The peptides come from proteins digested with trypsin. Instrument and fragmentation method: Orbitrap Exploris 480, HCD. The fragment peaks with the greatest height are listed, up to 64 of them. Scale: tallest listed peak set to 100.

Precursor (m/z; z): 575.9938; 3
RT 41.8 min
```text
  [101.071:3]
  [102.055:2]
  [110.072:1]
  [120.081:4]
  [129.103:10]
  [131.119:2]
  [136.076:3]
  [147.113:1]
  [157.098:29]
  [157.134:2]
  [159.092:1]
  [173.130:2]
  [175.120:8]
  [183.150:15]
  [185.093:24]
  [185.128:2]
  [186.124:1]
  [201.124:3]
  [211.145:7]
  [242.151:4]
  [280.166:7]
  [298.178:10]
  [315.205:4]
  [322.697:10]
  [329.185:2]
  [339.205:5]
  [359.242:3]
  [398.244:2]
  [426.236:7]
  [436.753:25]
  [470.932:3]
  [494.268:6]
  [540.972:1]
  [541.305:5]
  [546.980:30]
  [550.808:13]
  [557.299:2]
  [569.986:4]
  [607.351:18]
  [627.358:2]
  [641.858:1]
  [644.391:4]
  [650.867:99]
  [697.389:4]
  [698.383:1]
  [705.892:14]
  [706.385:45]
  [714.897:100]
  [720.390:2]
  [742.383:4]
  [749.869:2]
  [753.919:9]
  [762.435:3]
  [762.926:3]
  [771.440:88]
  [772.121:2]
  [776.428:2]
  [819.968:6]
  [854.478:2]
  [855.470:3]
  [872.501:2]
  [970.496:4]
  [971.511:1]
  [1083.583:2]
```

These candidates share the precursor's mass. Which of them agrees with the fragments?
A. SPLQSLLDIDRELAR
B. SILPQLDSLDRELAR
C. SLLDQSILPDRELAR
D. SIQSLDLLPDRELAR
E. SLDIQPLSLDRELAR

Option A. Per candidate, the matched b and y ions number 17 for A, 10 for B, 8 for C, 8 for D and 11 for E.

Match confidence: 99%
Matched peaks:
175.12,y1
359.24,y3
644.39,y5
322.70,y5²⁺
872.50,y7
436.75,y7²⁺
494.27,y8²⁺
550.81,y9²⁺
607.35,y10²⁺
650.87,y11²⁺
714.90,y12²⁺
771.44,y13²⁺
819.97,y14²⁺
546.98,y14³⁺
185.09,b2
298.18,b3
426.24,b4
776.43,b14²⁺
627.36,y5-NH3
742.38,y6-NH3
855.47,y7-NH3
970.50,y8-NH3
1083.58,y9-NH3
641.86,y11-H2O²⁺
705.89,y12-H2O²⁺
706.39,y12-NH3²⁺
762.44,y13-H2O²⁺
762.93,y13-NH3²⁺
280.17,b3-H2O
157.10,a2
398.24,a4
569.99,p-H2O³⁺
157.13,int LA-CO
173.13,int SL-CO
183.15,int PL-CO
185.13,int LA
201.12,int SL
211.15,int PL
242.15,int LQ
329.19,int LQS
339.21,int PLQ
101.07,imm. Q
102.06,imm. E